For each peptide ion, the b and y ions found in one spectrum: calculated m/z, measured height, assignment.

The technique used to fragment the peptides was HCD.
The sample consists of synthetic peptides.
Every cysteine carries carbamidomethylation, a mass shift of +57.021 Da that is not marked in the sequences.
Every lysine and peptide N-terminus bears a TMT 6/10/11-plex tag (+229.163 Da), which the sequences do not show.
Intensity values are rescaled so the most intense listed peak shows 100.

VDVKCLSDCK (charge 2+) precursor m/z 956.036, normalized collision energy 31
MZ:329.239 intensity:18 assignment:b1
MZ:376.276 intensity:10 assignment:y1
MZ:444.266 intensity:29 assignment:b2
MZ:536.306 intensity:100 assignment:y2
MZ:543.334 intensity:7 assignment:b3
MZ:587.357 intensity:5 assignment:b6(2+)
MZ:630.873 intensity:5 assignment:b7(2+)
MZ:651.333 intensity:8 assignment:y3
MZ:684.873 intensity:6 assignment:y7(2+)
MZ:688.386 intensity:22 assignment:b8(2+)
MZ:734.407 intensity:88 assignment:y8(2+)
MZ:738.365 intensity:11 assignment:y4
MZ:791.920 intensity:21 assignment:y9(2+)
MZ:900.592 intensity:15 assignment:b4
MZ:1011.480 intensity:18 assignment:y6
MZ:1173.707 intensity:8 assignment:b6
MZ:1260.739 intensity:6 assignment:b7
MZ:1368.738 intensity:7 assignment:y7
MZ:1375.766 intensity:64 assignment:b8
MZ:1467.806 intensity:12 assignment:y8
MZ:1582.833 intensity:18 assignment:y9

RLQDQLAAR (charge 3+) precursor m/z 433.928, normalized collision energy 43
MZ:175.119 intensity:65 assignment:y1
MZ:193.639 intensity:16 assignment:b1(2+)
MZ:246.156 intensity:16 assignment:y2
MZ:250.181 intensity:2 assignment:b2(2+)
MZ:314.211 intensity:10 assignment:b3(2+)
MZ:317.193 intensity:42 assignment:y3
MZ:371.724 intensity:100 assignment:b4(2+)
MZ:386.271 intensity:3 assignment:b1
MZ:430.277 intensity:25 assignment:y4
MZ:435.753 intensity:55 assignment:b5(2+)
MZ:492.295 intensity:13 assignment:b6(2+)
MZ:499.355 intensity:18 assignment:b2
MZ:527.814 intensity:5 assignment:b7(2+)
MZ:558.336 intensity:17 assignment:y5
MZ:627.414 intensity:2 assignment:b3
MZ:673.363 intensity:6 assignment:y6
MZ:742.441 intensity:7 assignment:b4
MZ:801.421 intensity:3 assignment:y7
MZ:870.500 intensity:5 assignment:b5
MZ:914.505 intensity:3 assignment:y8

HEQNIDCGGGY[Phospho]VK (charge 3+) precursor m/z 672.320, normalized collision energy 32
MZ:312.669 intensity:23 assignment:b3(2+)
MZ:367.229 intensity:18 assignment:b1
MZ:369.690 intensity:100 assignment:b4(2+)
MZ:376.276 intensity:92 assignment:y1
MZ:388.201 intensity:23 assignment:y4(2+)
MZ:416.712 intensity:22 assignment:y5(2+)
MZ:426.232 intensity:24 assignment:b5(2+)
MZ:445.223 intensity:16 assignment:y6(2+)
MZ:475.344 intensity:79 assignment:y2
MZ:483.746 intensity:66 assignment:b6(2+)
MZ:496.272 intensity:18 assignment:b2
MZ:525.238 intensity:28 assignment:y7(2+)
MZ:563.761 intensity:10 assignment:b7(2+)
MZ:592.272 intensity:8 assignment:b8(2+)
MZ:620.783 intensity:14 assignment:b9(2+)
MZ:624.330 intensity:19 assignment:b3
MZ:649.293 intensity:15 assignment:b10(2+)
MZ:718.374 intensity:27 assignment:y3
MZ:738.373 intensity:47 assignment:b4
MZ:770.808 intensity:8 assignment:b11(2+)
MZ:775.395 intensity:35 assignment:y4
MZ:832.417 intensity:37 assignment:y5
MZ:851.457 intensity:27 assignment:b5
MZ:889.438 intensity:53 assignment:y6
MZ:966.484 intensity:42 assignment:b6
MZ:1049.469 intensity:16 assignment:y7
MZ:1126.515 intensity:12 assignment:b7
MZ:1164.496 intensity:20 assignment:y8
MZ:1183.536 intensity:7 assignment:b8

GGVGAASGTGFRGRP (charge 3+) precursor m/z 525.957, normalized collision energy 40
MZ:116.071 intensity:10 assignment:y1
MZ:243.151 intensity:2 assignment:y4(2+)
MZ:272.172 intensity:3 assignment:y2
MZ:287.192 intensity:4 assignment:b1
MZ:316.685 intensity:2 assignment:y5(2+)
MZ:329.193 intensity:21 assignment:y3
MZ:344.213 intensity:13 assignment:b2
MZ:345.196 intensity:4 assignment:y6(2+)
MZ:395.720 intensity:3 assignment:y7(2+)
MZ:424.230 intensity:4 assignment:y8(2+)
MZ:443.282 intensity:22 assignment:b3
MZ:467.746 intensity:4 assignment:y9(2+)
MZ:500.303 intensity:89 assignment:b4
MZ:503.265 intensity:4 assignment:y10(2+)
MZ:538.783 intensity:4 assignment:y11(2+)
MZ:567.294 intensity:13 assignment:y12(2+)
MZ:571.340 intensity:100 assignment:b5
MZ:616.828 intensity:6 assignment:y13(2+)
MZ:624.338 intensity:3 assignment:b12(2+)
MZ:642.377 intensity:40 assignment:b6
MZ:645.339 intensity:9 assignment:y14(2+)
MZ:652.849 intensity:7 assignment:b13(2+)
MZ:689.384 intensity:4 assignment:y6
MZ:729.409 intensity:9 assignment:b7
MZ:786.431 intensity:9 assignment:b8
MZ:847.453 intensity:1 assignment:y8
MZ:887.478 intensity:2 assignment:b9
MZ:934.485 intensity:1 assignment:y9
MZ:944.500 intensity:3 assignment:b10
MZ:1005.522 intensity:2 assignment:y10
MZ:1076.560 intensity:1 assignment:y11
MZ:1091.568 intensity:2 assignment:b11
MZ:1133.581 intensity:3 assignment:y12

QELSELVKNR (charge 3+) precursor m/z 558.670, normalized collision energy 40
MZ:175.119 intensity:65 assignment:y1
MZ:289.162 intensity:13 assignment:y2
MZ:323.714 intensity:7 assignment:y3(2+)
MZ:358.229 intensity:43 assignment:b1
MZ:373.248 intensity:9 assignment:y4(2+)
MZ:429.790 intensity:48 assignment:y5(2+)
MZ:487.271 intensity:84 assignment:b2
MZ:494.311 intensity:6 assignment:y6(2+)
MZ:537.827 intensity:11 assignment:y7(2+)
MZ:594.369 intensity:25 assignment:y8(2+)
MZ:600.355 intensity:43 assignment:b3
MZ:646.420 intensity:15 assignment:y3
MZ:658.890 intensity:34 assignment:y9(2+)
MZ:687.387 intensity:44 assignment:b4
MZ:693.424 intensity:18 assignment:b8(2+)
MZ:745.488 intensity:15 assignment:y4
MZ:750.445 intensity:50 assignment:b9(2+)
MZ:816.430 intensity:100 assignment:b5
MZ:858.572 intensity:14 assignment:y5
MZ:929.514 intensity:39 assignment:b6
MZ:987.615 intensity:12 assignment:y6
MZ:1028.583 intensity:17 assignment:b7
MZ:1074.647 intensity:34 assignment:y7
MZ:1187.731 intensity:16 assignment:y8
MZ:1316.774 intensity:19 assignment:y9

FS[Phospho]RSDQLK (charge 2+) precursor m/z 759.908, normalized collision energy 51
MZ:366.726 intensity:8 assignment:y4(2+)
MZ:376.276 intensity:100 assignment:y1
MZ:377.239 intensity:70 assignment:b1
MZ:489.360 intensity:32 assignment:y2
MZ:617.418 intensity:26 assignment:y3
MZ:732.445 intensity:44 assignment:y4
MZ:819.477 intensity:8 assignment:y5

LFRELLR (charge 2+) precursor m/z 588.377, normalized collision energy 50
MZ:175.119 intensity:100 assignment:y1
MZ:288.203 intensity:8 assignment:y2
MZ:343.254 intensity:60 assignment:b1
MZ:388.237 intensity:5 assignment:b4(2+)
MZ:401.287 intensity:12 assignment:y3
MZ:417.253 intensity:2 assignment:y6(2+)
MZ:490.323 intensity:28 assignment:b2
MZ:646.424 intensity:6 assignment:b3
MZ:775.466 intensity:7 assignment:b4
MZ:888.550 intensity:2 assignment:b5

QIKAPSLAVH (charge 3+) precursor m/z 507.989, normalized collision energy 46
MZ:156.077 intensity:100 assignment:y1
MZ:255.145 intensity:7 assignment:y2
MZ:326.182 intensity:1 assignment:y3
MZ:358.229 intensity:21 assignment:b1
MZ:414.789 intensity:21 assignment:b3(2+)
MZ:450.308 intensity:33 assignment:b4(2+)
MZ:471.313 intensity:7 assignment:b2
MZ:498.834 intensity:6 assignment:b5(2+)
MZ:542.350 intensity:61 assignment:b6(2+)
MZ:598.892 intensity:15 assignment:b7(2+)
MZ:634.411 intensity:5 assignment:b8(2+)
MZ:828.571 intensity:3 assignment:b3
MZ:899.608 intensity:2 assignment:b4
MZ:1083.693 intensity:1 assignment:b6

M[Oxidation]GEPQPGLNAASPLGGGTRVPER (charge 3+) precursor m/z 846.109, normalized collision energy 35
MZ:175.119 intensity:68 assignment:y1
MZ:377.206 intensity:8 assignment:b1
MZ:379.219 intensity:3 assignment:y6(2+)
MZ:401.214 intensity:27 assignment:y3
MZ:407.730 intensity:3 assignment:y7(2+)
MZ:434.227 intensity:3 assignment:b2
MZ:464.752 intensity:4 assignment:y9(2+)
MZ:500.283 intensity:29 assignment:y4
MZ:563.270 intensity:46 assignment:b3
MZ:569.820 intensity:27 assignment:y11(2+)
MZ:613.336 intensity:24 assignment:y12(2+)
MZ:648.855 intensity:6 assignment:y13(2+)
MZ:660.322 intensity:3 assignment:b4
MZ:684.373 intensity:8 assignment:y14(2+)
MZ:741.395 intensity:11 assignment:y15(2+)
MZ:788.381 intensity:58 assignment:b5
MZ:797.937 intensity:4 assignment:y16(2+)
MZ:826.447 intensity:6 assignment:y17(2+)
MZ:874.974 intensity:47 assignment:y18(2+)
MZ:928.496 intensity:7 assignment:y9
MZ:942.455 intensity:8 assignment:b7
MZ:987.529 intensity:100 assignment:y20(2+)
MZ:1041.580 intensity:4 assignment:y10
MZ:1052.051 intensity:6 assignment:y21(2+)
MZ:1055.539 intensity:7 assignment:b8
MZ:1080.561 intensity:36 assignment:y22(2+)
MZ:1138.633 intensity:17 assignment:y11
MZ:1169.582 intensity:4 assignment:b9
MZ:1181.605 intensity:6 assignment:b22(2+)
MZ:1225.665 intensity:11 assignment:y12
MZ:1296.702 intensity:8 assignment:y13